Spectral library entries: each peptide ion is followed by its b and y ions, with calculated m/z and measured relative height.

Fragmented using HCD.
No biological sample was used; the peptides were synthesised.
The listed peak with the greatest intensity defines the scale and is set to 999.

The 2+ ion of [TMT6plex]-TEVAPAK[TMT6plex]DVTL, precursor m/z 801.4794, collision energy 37
233.15 = 10 (y2)
331.22 = 170 (b1)
460.26 = 430 (b2)
559.33 = 370 (b3)
578.36 = 120 (b7²⁺)
630.37 = 410 (b4)
635.87 = 999 (b8²⁺)
636.37 = 430 (y10²⁺)
685.41 = 250 (b9²⁺)
727.42 = 30 (b5)
735.93 = 160 (b10²⁺)
798.46 = 50 (b6)
804.50 = 70 (y5)
875.54 = 30 (y6)
972.59 = 400 (y7)
1043.63 = 170 (y8)
1142.70 = 70 (y9)
1271.74 = 60 (y10)

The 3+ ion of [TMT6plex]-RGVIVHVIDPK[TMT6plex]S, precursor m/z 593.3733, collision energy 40
271.68 = 20 (b3²⁺)
280.68 = 10 (y3²⁺)
328.23 = 80 (b4²⁺)
377.76 = 200 (b5²⁺)
446.29 = 719 (b6²⁺)
463.31 = 60 (y2)
495.82 = 90 (b7²⁺)
542.36 = 80 (b3)
552.37 = 10 (b8²⁺)
560.36 = 999 (y3)
609.88 = 80 (b9²⁺)
655.45 = 140 (b4)
675.39 = 110 (y4)
754.51 = 380 (b5)
788.47 = 100 (y5)
887.54 = 30 (y6)
891.57 = 60 (b6)
1218.75 = 10 (b9)

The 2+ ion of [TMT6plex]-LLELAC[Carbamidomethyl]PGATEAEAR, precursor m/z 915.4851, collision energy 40
175.12 = 509 (y1)
246.16 = 639 (y2)
343.25 = 969 (b1)
375.20 = 40 (y3)
446.24 = 310 (y4)
456.34 = 480 (b2)
575.28 = 60 (y5)
585.38 = 999 (b3)
676.33 = 50 (y6)
698.46 = 430 (b4)
744.36 = 20 (y14²⁺)
747.36 = 40 (y7)
769.50 = 390 (b5)
804.38 = 50 (y8)
901.44 = 230 (y9)
929.53 = 200 (b6)
1061.47 = 100 (y10)
1083.61 = 30 (b8)
1132.51 = 140 (y11)
1154.64 = 20 (b9)
1245.59 = 130 (y12)
1374.63 = 70 (y13)
1487.72 = 80 (y14)

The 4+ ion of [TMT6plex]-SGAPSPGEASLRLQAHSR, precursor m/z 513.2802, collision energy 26
374.22 = 22 (b2)
445.26 = 511 (b3)
474.59 = 999 (y13³⁺)
490.79 = 22 (y8²⁺)
534.31 = 122 (y9²⁺)
535.95 = 22 (y15³⁺)
542.31 = 11 (b4)
569.83 = 211 (y10²⁺)
629.35 = 566 (b5)
634.35 = 122 (y11²⁺)
662.86 = 477 (y12²⁺)
711.39 = 611 (y6)
754.90 = 100 (y14²⁺)
783.42 = 11 (b7)

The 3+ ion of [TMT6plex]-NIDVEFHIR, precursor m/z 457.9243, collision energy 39
175.12 = 190 (y1)
213.13 = 120 (y3²⁺)
286.67 = 40 (y4²⁺)
288.20 = 160 (y2)
344.21 = 320 (b1)
425.26 = 190 (y3)
457.30 = 220 (b2)
572.33 = 999 (y4)
671.39 = 110 (b4)
701.37 = 130 (y5)
800.44 = 110 (b5)
915.47 = 20 (y7)

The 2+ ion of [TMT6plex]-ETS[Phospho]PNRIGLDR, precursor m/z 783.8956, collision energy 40
175.12 = 999 (y1)
290.15 = 20 (y2)
359.21 = 420 (b1)
460.26 = 260 (b2)
470.77 = 60 (y8²⁺)
573.34 = 110 (y5)

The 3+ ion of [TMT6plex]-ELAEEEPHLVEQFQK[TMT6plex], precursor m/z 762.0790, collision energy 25
376.28 = 166 (y1)
504.33 = 222 (y2)
582.79 = 999 (b8²⁺)
639.33 = 611 (b9²⁺)
651.40 = 278 (y3)
672.38 = 55 (b4)
677.89 = 555 (y9²⁺)
688.87 = 500 (b10²⁺)
753.39 = 333 (b11²⁺)
779.46 = 222 (y4)
801.42 = 111 (b5)
817.42 = 222 (b12²⁺)
890.95 = 111 (b13²⁺)
908.50 = 333 (y5)
930.46 = 389 (b6)
1007.57 = 278 (y6)
1120.66 = 111 (y7)

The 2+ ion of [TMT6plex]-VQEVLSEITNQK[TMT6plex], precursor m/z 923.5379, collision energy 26
329.24 = 951 (b1)
376.28 = 693 (y1)
457.30 = 435 (b2)
504.33 = 306 (y2)
586.34 = 790 (b3)
618.38 = 435 (y3)
685.41 = 951 (b4)
719.42 = 886 (y4)
759.42 = 129 (y11²⁺)
798.49 = 967 (b5)
832.51 = 677 (y5)
885.52 = 306 (b6)
961.55 = 419 (y6)
1014.57 = 660 (b7)
1048.58 = 999 (y7)
1127.65 = 677 (b8)
1161.67 = 999 (y8)
1228.70 = 354 (b9)
1260.74 = 548 (y9)
1342.74 = 145 (b10)
1389.78 = 258 (y10)
1470.80 = 258 (b11)
1517.84 = 806 (y11)

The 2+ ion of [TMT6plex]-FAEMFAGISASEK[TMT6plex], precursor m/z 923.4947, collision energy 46
376.28 = 220 (y1)
377.24 = 500 (b1)
448.28 = 420 (b2)
505.32 = 80 (y2)
577.32 = 999 (b3)
592.35 = 130 (y3)
663.39 = 70 (y4)
708.36 = 480 (b4)
750.42 = 130 (y5)
855.43 = 240 (b5)
863.50 = 20 (y6)
920.53 = 50 (y7)
926.46 = 140 (b6)
983.49 = 180 (b7)
991.56 = 30 (y8)
1096.57 = 20 (b8)
1138.63 = 20 (y9)
1183.60 = 10 (b9)

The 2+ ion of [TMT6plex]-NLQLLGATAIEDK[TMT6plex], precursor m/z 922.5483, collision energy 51
344.21 = 999 (b1)
376.28 = 190 (y1)
457.30 = 440 (b2)
491.30 = 40 (y2)
585.36 = 480 (b3)
620.35 = 30 (y3)
698.44 = 100 (b4)
811.52 = 20 (b5)
868.55 = 20 (b6)
939.58 = 10 (b7)

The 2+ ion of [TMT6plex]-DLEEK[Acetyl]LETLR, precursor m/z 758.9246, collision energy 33
175.12 = 999 (y1)
288.20 = 140 (y2)
345.20 = 999 (b1)
389.25 = 639 (y3)
443.74 = 300 (b5²⁺)
458.28 = 280 (b2)
500.28 = 140 (b6²⁺)
518.29 = 100 (y4)
564.80 = 40 (b7²⁺)
587.32 = 420 (b3)
615.33 = 50 (b8²⁺)
631.38 = 130 (y5)
716.37 = 370 (b4)
801.48 = 280 (y6)
886.47 = 420 (b5)
930.53 = 220 (y7)
999.56 = 230 (b6)
1059.57 = 140 (y8)
1128.60 = 260 (b7)
1172.65 = 270 (y9)
1229.65 = 110 (b8)
1342.73 = 60 (b9)

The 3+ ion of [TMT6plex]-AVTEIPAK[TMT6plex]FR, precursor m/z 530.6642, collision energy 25
175.12 = 100 (y1)
301.21 = 60 (b1)
400.28 = 50 (b2)
424.27 = 140 (y5²⁺)
480.81 = 999 (y6²⁺)
501.32 = 30 (b3)
545.33 = 10 (y7²⁺)
595.86 = 50 (y8²⁺)
630.37 = 669 (b4)
634.90 = 60 (b8²⁺)
645.39 = 80 (y9²⁺)
708.44 = 130 (b9²⁺)
743.45 = 110 (b5)
750.48 = 10 (y4)
847.54 = 100 (y5)

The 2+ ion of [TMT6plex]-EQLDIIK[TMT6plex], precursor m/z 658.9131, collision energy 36
359.21 = 410 (b1)
376.28 = 559 (y1)
487.27 = 400 (b2)
489.36 = 330 (y2)
600.36 = 180 (b3)
602.44 = 639 (y3)
715.38 = 999 (b4)
717.47 = 280 (y4)
828.47 = 410 (b5)
830.55 = 190 (y5)
941.55 = 330 (b6)
958.61 = 210 (y6)